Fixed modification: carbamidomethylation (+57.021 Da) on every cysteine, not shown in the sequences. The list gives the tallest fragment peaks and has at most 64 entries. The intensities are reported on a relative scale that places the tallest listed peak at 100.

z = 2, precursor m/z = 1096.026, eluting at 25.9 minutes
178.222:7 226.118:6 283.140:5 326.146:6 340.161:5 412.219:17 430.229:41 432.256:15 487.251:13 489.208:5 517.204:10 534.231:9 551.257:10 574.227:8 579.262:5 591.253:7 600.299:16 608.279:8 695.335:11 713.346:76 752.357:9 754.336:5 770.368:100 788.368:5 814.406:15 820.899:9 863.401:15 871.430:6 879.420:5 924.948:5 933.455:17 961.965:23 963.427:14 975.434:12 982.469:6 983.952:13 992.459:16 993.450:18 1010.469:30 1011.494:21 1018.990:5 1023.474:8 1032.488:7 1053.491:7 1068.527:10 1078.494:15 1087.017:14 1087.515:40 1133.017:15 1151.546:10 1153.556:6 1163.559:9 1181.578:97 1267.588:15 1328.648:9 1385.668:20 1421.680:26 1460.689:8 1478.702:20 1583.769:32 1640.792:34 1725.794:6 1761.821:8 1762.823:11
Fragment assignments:
ion	m/z
int PQ	226.118
int GPQ	283.140
b4	326.146
int GPQG	340.161
y4-H2O	412.219
y4	430.229
y5	487.251
b6-NH3	534.231
b6	551.257
b7-NH3	591.253
y6	600.299
b7	608.279
y7	713.346
y8	770.368
b9-H2O	788.368
y17^2+	820.899
b10	863.401
y19-NH3^2+	924.948
y19^2+	933.455
y20^2+	961.965
a11	982.469
b11-H2O	992.459
b11-NH3	993.450
b11	1010.469
y21^2+	1018.990
y11	1068.527
prec-H2O^2+	1087.017
prec-NH3^2+	1087.515
y12	1181.578
y13	1328.648
y14	1385.668
b15	1421.680
b16-H2O	1460.689
b16	1478.702
y16	1583.769
y17	1640.792
b19	1761.821
b19 isotope	1762.823
Peptide matches:
* GPNGPQGPTGFP(+15.99)GP(+15.99)KGP(+15.99)P(+15.99)GP(+15.99)P(+15.99)GK (prob. 0.75)

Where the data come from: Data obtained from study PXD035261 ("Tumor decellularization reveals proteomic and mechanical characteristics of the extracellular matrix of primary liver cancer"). The sample was prepared from Homo sapiens. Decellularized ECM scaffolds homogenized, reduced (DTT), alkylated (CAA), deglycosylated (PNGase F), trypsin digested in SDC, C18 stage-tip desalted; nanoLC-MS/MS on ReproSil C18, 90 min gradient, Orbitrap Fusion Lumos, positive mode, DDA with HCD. The protease used was trypsin. How were the spectra acquired? On Orbitrap Fusion Lumos, using HCD.